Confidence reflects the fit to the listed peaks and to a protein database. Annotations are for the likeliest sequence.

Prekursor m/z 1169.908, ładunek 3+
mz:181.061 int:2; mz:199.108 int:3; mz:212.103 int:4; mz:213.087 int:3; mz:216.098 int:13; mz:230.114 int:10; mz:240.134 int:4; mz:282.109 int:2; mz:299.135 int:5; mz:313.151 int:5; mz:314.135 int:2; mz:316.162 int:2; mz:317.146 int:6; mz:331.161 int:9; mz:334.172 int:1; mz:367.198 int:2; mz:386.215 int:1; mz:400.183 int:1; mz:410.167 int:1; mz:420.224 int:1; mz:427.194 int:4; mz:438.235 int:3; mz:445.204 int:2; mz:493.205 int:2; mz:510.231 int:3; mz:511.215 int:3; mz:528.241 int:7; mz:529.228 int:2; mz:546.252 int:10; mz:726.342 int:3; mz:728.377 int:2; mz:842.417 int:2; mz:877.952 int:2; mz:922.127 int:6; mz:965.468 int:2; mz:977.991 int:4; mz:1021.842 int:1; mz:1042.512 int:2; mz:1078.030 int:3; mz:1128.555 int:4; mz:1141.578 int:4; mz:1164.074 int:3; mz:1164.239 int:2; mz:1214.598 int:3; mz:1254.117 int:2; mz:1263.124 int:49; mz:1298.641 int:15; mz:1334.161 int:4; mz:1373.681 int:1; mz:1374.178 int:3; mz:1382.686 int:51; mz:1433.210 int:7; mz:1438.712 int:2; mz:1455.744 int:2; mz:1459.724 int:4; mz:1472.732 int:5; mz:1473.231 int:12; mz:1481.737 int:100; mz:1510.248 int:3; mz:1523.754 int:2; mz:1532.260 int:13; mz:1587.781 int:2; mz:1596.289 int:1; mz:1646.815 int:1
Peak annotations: internal TP 199.108, internal PN 212.103, b2 216.098, internal QT 230.114, internal PAA 240.134, b3-H2O 299.135, internal TQT-H2O 313.151, b3 317.146, internal TQT 331.161, internal PTPA 367.198, y3 386.215, b4-H2O 427.194, internal PTPAA 438.235, b4 445.204, b5-H2O 528.241, b5-NH3 529.228, b5 546.252, b7-H2O 726.342, y14^2+ 728.377, y17^2+ 877.952, b10-H2O 965.468, y19^2+ 977.991, y20^2+ 1042.512, y21^2+ 1078.030, y22^2+ 1128.555, y11 1141.578, y23^2+ 1164.074, precursor-NH3^3+ 1164.239, y24^2+ 1214.598, y25-H2O^2+ 1254.117, y25^2+ 1263.124, y26^2+ 1298.641, y27^2+ 1334.161, y28-H2O^2+ 1373.681, y28-NH3^2+ 1374.178, y28^2+ 1382.686, y29^2+ 1433.210, y14-NH3 1438.712, y14 1455.744, y30-H2O^2+ 1472.732, y30-NH3^2+ 1473.231, y30^2+ 1481.737, y31-NH3^2+ 1523.754, y31^2+ 1532.260, y32-NH3^2+ 1587.781, y32^2+ 1596.289, y33^2+ 1646.815
Suggested sequence: SQTQTPTPAAPTATAEAEVAETGRPASAVMQAPNR [secure]
Chemical formula: C145H239N45O54S
Calculated monoisotopic mass: 3506.7060 Da
Intensity explained: 91%
From protein: NADH-ubiquinone oxidoreductase-like protein (CTHT_0026400, G0S6J1)
Position in protein: 30-64
Observed mass: 3506.702 Da
Order not shown by the fragments: S1-Q2, A17-E18, V19-E21, T22-R24, P25-A32, P33-R35

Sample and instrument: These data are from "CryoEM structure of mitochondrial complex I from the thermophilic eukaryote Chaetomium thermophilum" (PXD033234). Organism: Thermochaetoides thermophila. Sample conditions: material: purified mitochondrial complex I. Digestion enzyme: trypsin. Instrument: Orbitrap Fusion Lumos; fragmentation: HCD.